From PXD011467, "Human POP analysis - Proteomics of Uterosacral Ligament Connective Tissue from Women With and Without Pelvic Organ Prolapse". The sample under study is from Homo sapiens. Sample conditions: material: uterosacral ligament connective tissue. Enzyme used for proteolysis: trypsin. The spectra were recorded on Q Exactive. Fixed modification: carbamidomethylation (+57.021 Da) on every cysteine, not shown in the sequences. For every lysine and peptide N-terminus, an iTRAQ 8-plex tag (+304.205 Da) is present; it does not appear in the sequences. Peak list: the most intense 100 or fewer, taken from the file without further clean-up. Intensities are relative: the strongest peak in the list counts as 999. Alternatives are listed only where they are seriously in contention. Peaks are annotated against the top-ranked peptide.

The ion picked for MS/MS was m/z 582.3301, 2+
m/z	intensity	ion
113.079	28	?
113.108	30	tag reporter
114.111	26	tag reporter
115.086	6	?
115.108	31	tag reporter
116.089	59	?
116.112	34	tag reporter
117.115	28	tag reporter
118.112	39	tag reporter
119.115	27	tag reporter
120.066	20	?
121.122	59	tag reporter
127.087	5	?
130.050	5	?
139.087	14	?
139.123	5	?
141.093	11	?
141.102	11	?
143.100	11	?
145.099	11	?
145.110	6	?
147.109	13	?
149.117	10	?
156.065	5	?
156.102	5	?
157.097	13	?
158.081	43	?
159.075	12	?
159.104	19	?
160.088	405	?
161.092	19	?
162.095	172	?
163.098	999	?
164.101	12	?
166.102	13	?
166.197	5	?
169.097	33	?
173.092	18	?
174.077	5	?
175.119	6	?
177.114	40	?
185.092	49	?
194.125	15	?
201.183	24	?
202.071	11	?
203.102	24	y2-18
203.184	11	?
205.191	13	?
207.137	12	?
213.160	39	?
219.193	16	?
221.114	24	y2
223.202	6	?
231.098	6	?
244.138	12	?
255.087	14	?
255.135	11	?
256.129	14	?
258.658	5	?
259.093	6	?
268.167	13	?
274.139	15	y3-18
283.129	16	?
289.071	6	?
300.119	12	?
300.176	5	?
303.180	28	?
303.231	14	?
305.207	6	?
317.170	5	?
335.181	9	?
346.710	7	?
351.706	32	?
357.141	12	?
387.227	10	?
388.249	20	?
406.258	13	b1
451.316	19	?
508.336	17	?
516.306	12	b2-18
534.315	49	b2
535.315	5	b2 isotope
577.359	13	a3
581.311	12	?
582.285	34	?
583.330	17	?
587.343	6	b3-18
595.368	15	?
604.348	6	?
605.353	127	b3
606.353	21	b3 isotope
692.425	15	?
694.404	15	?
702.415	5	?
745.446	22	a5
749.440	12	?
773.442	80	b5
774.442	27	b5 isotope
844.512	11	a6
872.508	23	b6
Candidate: TQAPAVATT (confidence 85%)
Mods: only the fixed ones; Molecular formula: C43[13C]7H86N13[15N]O17; Mass error: -3.8 ppm; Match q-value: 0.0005; Species: Homo sapiens; Precursor neutral mass: 1162.646 Da; Order not fixed by the main ion series: P4-A5